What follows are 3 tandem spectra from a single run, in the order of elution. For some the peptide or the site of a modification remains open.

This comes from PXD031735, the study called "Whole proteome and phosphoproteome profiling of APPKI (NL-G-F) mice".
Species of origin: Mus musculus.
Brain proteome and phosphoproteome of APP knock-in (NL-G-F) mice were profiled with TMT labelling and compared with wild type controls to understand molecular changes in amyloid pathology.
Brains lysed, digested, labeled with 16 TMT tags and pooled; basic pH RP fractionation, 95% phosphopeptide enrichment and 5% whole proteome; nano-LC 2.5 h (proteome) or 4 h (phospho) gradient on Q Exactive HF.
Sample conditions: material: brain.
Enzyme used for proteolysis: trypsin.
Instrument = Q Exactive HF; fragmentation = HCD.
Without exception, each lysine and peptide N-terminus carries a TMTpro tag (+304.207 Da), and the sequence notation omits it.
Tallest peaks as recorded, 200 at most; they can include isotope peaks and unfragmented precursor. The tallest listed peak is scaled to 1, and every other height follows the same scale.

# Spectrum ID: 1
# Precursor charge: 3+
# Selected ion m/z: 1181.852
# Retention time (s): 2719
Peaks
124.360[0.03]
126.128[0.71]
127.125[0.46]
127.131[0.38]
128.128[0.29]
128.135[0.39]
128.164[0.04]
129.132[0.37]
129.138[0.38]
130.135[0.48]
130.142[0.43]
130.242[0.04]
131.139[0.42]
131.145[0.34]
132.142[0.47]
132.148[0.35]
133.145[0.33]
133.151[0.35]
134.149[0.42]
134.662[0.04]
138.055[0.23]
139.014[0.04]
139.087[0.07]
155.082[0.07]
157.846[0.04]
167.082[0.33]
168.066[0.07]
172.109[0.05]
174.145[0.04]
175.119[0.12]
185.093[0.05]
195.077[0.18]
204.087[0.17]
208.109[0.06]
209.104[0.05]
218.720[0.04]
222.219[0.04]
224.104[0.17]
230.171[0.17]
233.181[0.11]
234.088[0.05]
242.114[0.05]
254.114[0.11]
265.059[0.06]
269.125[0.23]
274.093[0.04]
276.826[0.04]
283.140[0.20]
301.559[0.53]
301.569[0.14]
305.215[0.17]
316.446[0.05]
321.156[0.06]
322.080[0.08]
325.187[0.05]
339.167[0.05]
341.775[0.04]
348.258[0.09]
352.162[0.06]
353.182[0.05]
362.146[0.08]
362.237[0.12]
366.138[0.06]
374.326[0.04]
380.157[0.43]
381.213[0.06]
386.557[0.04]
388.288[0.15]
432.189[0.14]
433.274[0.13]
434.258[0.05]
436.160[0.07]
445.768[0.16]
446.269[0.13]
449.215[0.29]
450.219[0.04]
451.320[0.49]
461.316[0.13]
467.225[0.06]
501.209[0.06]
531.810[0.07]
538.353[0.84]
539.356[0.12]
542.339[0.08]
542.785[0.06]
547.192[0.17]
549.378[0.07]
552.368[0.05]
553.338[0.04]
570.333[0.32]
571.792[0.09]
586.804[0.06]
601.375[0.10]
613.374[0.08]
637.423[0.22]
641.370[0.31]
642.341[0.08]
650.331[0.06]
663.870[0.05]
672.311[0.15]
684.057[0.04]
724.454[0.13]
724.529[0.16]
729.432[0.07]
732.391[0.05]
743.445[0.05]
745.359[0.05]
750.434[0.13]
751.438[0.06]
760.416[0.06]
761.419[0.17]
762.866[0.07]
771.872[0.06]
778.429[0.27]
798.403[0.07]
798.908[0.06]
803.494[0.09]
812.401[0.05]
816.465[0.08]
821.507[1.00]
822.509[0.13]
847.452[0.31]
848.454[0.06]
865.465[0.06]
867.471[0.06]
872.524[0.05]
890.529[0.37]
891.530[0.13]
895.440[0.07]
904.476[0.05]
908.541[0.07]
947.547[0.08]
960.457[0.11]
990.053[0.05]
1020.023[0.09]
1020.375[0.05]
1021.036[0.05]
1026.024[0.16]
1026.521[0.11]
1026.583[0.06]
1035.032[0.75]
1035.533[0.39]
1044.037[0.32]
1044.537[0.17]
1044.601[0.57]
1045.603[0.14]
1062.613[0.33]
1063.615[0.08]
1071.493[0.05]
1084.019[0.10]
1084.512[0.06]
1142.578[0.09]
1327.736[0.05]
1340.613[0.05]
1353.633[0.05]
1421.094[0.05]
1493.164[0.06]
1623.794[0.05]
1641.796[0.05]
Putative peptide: GAHAHSGPTS(+79.97)AGS(+79.97)S(+79.97)SVPSPGQPGS(+79.97)PSVSK
Confidence: 40%
Could also be: GAHAHSGPT(+79.97)S(+79.97)AGS(+79.97)SSVPSPGQPGS(+79.97)PSVSK, probability 20%; GAHAHSGPT(+79.97)S(+79.97)AGSS(+79.97)SVPSPGQPGS(+79.97)PSVSK, probability 15%; GAHAHSGPT(+79.97)SAGS(+79.97)S(+79.97)SVPSPGQPGS(+79.97)PSVSK, probability 15%
The peaks do not settle the modification site.
Fragment ions, taking the likeliest candidate: 821.507 is y5, 538.353 is y2, 126.128 is reporter, 1044.601 is y8-H3PO4, 451.320 is y1, 130.135 is reporter, 132.142 is reporter, 127.125 is reporter, 130.142 is reporter, 131.139 is reporter, 134.149 is reporter, 128.135 is reporter, 129.138 is reporter, 127.131 is reporter, 129.132 is reporter, 890.529 is y6-H3PO4, 132.148 is reporter, 133.151 is reporter, 131.145 is reporter, 133.145 is reporter, 570.333 is b3, 641.370 is b4, 847.452 is b6-H2O, 128.128 is reporter, 778.429 is b5, 637.423 is y3, 283.140 is int(PGQ), 224.104 is int(SGP-H2O), 305.215 is tag ion, 445.768 is y6-H3PO4++, 1045.603 is y8-H3PO4 M+1, 891.530 is y6-H3PO4 M+1, 822.509 is y5 M+1, 433.274 is b2, 750.434 is a5, 446.269 is y6-H3PO4++ M+1, 724.454 is y4, 539.356 is y2 M+1, 362.237 is b1, 803.494 is y5-H2O, 571.792 is y8++, 1142.578 is y8, 613.374 is a4, 542.339 is a3, 322.080 is int(PGS(+79.97)), 947.547 is y7-H3PO4, 760.416 is b5-H2O, 848.454 is b6-H2O M+1, 381.213 is int(VPSP), 865.465 is b6, 467.225 is int(PSPGQ), 751.438 is a5 M+1, 663.870 is y11-H3PO4++, 339.167 is int(PSPG), 904.476 is b7-H2O, 242.114 is int(SGP), 1340.613 is b11-H2O

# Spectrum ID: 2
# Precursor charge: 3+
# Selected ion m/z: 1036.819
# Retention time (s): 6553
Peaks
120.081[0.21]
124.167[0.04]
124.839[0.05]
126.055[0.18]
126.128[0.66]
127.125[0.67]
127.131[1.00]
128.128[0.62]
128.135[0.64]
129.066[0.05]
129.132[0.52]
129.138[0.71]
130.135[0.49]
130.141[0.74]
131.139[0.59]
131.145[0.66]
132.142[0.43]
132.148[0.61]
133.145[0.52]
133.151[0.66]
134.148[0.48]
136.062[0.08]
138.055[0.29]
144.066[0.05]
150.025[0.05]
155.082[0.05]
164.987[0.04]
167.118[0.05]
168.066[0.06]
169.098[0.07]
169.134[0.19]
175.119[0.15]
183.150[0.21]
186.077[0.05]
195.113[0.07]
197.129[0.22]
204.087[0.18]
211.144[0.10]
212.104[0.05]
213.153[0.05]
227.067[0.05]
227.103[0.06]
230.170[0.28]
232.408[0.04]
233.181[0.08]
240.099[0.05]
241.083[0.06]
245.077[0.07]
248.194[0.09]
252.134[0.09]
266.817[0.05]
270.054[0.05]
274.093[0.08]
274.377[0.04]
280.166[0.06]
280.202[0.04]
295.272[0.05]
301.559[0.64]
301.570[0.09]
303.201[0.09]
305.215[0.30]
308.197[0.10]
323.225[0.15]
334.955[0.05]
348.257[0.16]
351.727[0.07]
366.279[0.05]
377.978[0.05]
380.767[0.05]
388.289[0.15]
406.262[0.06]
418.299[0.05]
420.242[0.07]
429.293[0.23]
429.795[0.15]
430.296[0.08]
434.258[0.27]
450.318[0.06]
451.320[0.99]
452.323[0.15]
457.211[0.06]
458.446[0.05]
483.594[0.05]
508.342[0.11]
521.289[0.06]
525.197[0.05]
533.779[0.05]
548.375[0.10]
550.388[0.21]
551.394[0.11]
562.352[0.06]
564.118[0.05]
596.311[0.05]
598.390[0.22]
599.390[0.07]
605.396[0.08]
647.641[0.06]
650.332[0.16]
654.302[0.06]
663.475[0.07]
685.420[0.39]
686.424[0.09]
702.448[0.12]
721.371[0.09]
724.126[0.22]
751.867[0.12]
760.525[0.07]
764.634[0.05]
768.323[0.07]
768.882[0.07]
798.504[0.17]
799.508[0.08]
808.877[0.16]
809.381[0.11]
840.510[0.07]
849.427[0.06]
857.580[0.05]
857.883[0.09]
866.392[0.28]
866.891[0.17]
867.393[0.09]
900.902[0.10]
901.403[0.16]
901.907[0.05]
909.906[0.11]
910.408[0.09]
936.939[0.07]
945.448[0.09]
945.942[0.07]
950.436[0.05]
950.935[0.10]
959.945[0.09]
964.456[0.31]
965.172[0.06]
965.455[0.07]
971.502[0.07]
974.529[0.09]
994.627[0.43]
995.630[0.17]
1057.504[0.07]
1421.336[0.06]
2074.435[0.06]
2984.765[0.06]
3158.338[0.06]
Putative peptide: ESEAQDS(+79.97)VS(+79.97)RGSDDSVPVISFK with an M+1 precursor
Confidence: 25%
Could also be: ESEAQDS(+79.97)VSRGS(+79.97)DDSVPVISFK with an M+1 precursor, probability 20%; ESEAQDS(+79.97)VSRGSDDS(+79.97)VPVISFK with an M+1 precursor, probability 20%; ESEAQDSVS(+79.97)RGS(+79.97)DDSVPVISFK with an M+1 precursor, probability 10%; none of these, probability 25%
The peaks do not settle the modification site.
Fragment ions, taking the likeliest candidate: 127.131 is reporter, 451.320 is y1, 130.141 is reporter, 129.138 is reporter, 127.125 is reporter, 131.145 is reporter, 133.151 is reporter, 126.128 is reporter, 128.135 is reporter, 128.128 is reporter, 132.148 is reporter, 131.139 is reporter, 129.132 is reporter, 133.145 is reporter, 130.135 is reporter, 134.148 is reporter, 132.142 is reporter, 994.627 is y6, 685.420 is y3, 964.456 is b6, 305.215 is tag ion, 434.258 is b1, 598.390 is y2, 120.081 is imm(F), 995.630 is y6 M+1, 798.504 is y4, 650.332 is b3, 452.323 is y1 M+1, 721.371 is b4, 686.424 is y3 M+1, 799.508 is y4 M+1, 965.455 is b6 M+1, 599.390 is y2 M+1, 406.262 is a1, 849.427 is b5, 521.289 is b2

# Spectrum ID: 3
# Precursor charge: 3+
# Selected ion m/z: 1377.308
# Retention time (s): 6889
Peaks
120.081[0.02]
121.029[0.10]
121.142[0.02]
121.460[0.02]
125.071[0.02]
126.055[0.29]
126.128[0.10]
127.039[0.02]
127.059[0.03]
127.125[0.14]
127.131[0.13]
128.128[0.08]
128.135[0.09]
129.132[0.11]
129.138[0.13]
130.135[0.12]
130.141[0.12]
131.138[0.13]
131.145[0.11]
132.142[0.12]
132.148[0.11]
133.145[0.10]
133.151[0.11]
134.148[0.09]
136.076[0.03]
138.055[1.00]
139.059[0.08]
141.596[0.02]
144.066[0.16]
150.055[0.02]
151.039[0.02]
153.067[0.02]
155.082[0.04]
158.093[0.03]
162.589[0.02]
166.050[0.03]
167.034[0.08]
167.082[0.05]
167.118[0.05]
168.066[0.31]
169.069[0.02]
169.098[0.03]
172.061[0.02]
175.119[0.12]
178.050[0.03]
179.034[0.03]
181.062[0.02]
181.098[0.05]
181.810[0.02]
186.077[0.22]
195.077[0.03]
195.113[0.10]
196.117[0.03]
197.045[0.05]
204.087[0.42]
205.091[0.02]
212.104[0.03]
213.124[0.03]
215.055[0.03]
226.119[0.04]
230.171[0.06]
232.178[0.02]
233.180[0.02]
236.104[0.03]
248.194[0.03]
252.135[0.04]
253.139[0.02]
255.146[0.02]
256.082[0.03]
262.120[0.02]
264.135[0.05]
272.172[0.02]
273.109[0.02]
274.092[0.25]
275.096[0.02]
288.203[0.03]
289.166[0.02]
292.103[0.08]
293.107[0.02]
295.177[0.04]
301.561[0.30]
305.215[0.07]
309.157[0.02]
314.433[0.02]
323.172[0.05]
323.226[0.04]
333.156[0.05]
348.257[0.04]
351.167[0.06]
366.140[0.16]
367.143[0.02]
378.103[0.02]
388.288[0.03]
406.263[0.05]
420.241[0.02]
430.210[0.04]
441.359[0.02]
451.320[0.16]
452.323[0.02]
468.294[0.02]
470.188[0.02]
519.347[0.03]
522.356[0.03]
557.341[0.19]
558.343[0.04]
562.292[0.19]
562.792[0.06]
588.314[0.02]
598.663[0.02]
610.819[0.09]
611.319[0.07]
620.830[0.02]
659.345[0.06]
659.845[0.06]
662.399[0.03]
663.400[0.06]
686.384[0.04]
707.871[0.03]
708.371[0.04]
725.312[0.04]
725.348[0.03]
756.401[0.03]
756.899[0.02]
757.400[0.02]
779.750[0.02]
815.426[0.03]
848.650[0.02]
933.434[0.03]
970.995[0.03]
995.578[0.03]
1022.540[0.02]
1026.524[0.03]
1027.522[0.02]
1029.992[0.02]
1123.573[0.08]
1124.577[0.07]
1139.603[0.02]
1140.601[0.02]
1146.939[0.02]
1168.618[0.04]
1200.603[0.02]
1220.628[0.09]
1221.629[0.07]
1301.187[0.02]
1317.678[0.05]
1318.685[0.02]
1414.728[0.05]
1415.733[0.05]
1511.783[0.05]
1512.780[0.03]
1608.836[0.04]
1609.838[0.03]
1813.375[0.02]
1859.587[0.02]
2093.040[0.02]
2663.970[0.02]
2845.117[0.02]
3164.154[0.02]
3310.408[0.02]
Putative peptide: TLGSQSFNTSDSTM(+15.99)LT(+79.97)PPSS(+79.97)PPPPPPPNEEPATLR with an M+2 precursor
Confidence: 15%
Could also be: TLGSQSFNTS(+79.97)DSTM(+15.99)LT(+79.97)PPSSPPPPPPPNEEPATLR with an M+2 precursor, probability 10%; TLGSQSFNTS(+79.97)DSTM(+15.99)LTPPSS(+79.97)PPPPPPPNEEPATLR with an M+2 precursor, probability 10%; TLGSQSFNTSDS(+79.97)TM(+15.99)LT(+79.97)PPSSPPPPPPPNEEPATLR with an M+2 precursor, probability 5%; none of these, probability 60%
The peaks do not settle the modification site.
Fragment ions, taking the likeliest candidate: 557.341 is y5, 562.292 is y10++, 127.125 is reporter, 127.131 is reporter, 129.138 is reporter, 131.138 is reporter, 132.142 is reporter, 175.119 is y1, 130.135 is reporter, 130.141 is reporter, 132.148 is reporter, 129.132 is reporter, 133.151 is reporter, 131.145 is reporter, 133.145 is reporter, 126.128 is reporter, 128.135 is reporter, 134.148 is reporter, 610.819 is y11++, 1220.628 is y11, 1123.573 is y10, 128.128 is reporter, 305.215 is tag ion, 1124.577 is y10 M+1, 611.319 is y11++ M+1, 1221.629 is y11 M+1, 562.792 is y10++ M+1, 659.345 is y12++, 659.845 is y12++ M+1, 663.400 is b4, 1414.728 is y13, 1317.678 is y12, 1415.733 is y13 M+1, 1511.783 is y14, 406.263 is b1, 686.384 is y6, 558.343 is y5 M+1, 1608.836 is y15, 708.371 is y13++ M+1, 1609.838 is y15 M+1, 1026.524 is y9, 707.871 is y13++, 288.203 is y2, 519.347 is b2, 815.426 is y7, 1512.780 is y14 M+1, 158.093 is y1-NH3, 756.401 is y14++, 1027.522 is y9 M+1, 1139.603 is b8, 757.400 is y14++ M+2, 756.899 is y14++ M+1, 1140.601 is b8 M+1, 309.157 is int(PPN), 120.081 is imm(F), 1318.685 is y12 M+1, 470.188 is int(PNEE)